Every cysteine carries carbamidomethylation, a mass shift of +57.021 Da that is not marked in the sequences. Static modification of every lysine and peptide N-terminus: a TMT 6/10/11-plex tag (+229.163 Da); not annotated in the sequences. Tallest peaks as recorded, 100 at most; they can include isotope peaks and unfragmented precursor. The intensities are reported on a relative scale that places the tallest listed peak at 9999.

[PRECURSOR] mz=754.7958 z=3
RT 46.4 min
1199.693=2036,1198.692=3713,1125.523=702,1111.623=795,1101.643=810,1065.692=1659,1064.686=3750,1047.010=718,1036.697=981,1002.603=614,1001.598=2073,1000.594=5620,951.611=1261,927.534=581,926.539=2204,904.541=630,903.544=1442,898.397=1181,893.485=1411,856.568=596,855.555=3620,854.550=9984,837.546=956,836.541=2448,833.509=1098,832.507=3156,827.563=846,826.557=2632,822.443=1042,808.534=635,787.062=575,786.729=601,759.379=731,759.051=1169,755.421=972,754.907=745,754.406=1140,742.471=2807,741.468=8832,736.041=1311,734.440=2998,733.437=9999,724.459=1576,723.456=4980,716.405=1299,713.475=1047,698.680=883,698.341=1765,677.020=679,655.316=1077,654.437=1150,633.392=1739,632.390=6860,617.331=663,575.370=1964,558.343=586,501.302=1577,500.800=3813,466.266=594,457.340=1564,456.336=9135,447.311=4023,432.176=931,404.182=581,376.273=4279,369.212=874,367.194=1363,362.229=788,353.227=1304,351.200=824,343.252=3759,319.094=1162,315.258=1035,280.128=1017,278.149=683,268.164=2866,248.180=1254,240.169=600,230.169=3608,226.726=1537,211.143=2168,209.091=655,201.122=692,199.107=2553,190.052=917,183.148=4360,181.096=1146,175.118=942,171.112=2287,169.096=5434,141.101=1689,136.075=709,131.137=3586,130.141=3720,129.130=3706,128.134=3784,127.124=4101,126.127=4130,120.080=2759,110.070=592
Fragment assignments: 376.273 -> y1 | 447.311 -> y2 | 575.370 -> y3 | 632.390 -> y4 | 733.437 -> y5 | 832.507 -> y6 | 903.544 -> y7 | 1000.594 -> y8 | 500.800 -> y8^2 | 1101.643 -> y9 | 1198.692 -> y10 | 343.252 -> b1 | 456.336 -> b2 | 654.437 -> b4 | 741.468 -> b5 | 854.550 -> b6 | 951.611 -> b7 | 1064.686 -> b8 | 558.343 -> y3-NH3 | 716.405 -> y5-NH3 | 723.456 -> b5-H2O | 836.541 -> b6-H2O | 315.258 -> a1 | 713.475 -> a5 | 826.557 -> a6 | 1036.697 -> a8 | 141.101 -> internal PA-CO | 169.096 -> internal PA | 171.112 -> internal AV | 181.096 -> internal PT-H2O | 183.148 -> internal IP-CO | 199.107 -> internal PT | 201.122 -> internal SI | 211.143 -> internal IP | 268.164 -> internal PAV | 367.194 -> internal PTPA | 369.212 -> internal TPAV | 466.266 -> internal PTPAV | 230.169 -> whole tag | 126.127 -> tag reporter | 127.124 -> tag reporter | 128.134 -> tag reporter | 129.130 -> tag reporter | 130.141 -> tag reporter | 131.137 -> tag reporter | 457.340 -> b2 13C | 501.302 -> y8^2 13C | 633.392 -> y4 13C | 724.459 -> b5-H2O 13C | 734.440 -> y5 13C | 742.471 -> b5 13C | 827.563 -> a6 13C | 833.509 -> y6 13C | 837.546 -> b6-H2O 13C | 855.555 -> b6 13C | 856.568 -> b6 13C2 | 904.541 -> y7 13C | 1001.598 -> y8 13C | 1002.603 -> y8 13C2 | 1065.692 -> b8 13C | 1199.693 -> y10 13C
Call: IIPTSIPIPTPAVTGQAK, 99%
Modified residues: only the fixed ones
Molecular formula: C99[13C]8H182N22[15N]2O28
Precursor error: -4.8 ppm
Explained intensity: 82%
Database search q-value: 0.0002
Neutral mass: 2261.366 Da

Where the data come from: The sample analysed here came from Arabidopsis thaliana. Whole 9-day-old seedlings treated 12 h with 5 µg/mL tunicamycin or untreated; urea lysis, TCA precipitation, trypsin digestion, TMT labelling, high-pH reverse-phase fractionation, nanoLC-MS/MS on Q Exactive Plus. Recorded for this sample: material: whole seedlings. Proteolysis: trypsin. Which fragmentation method? HCD.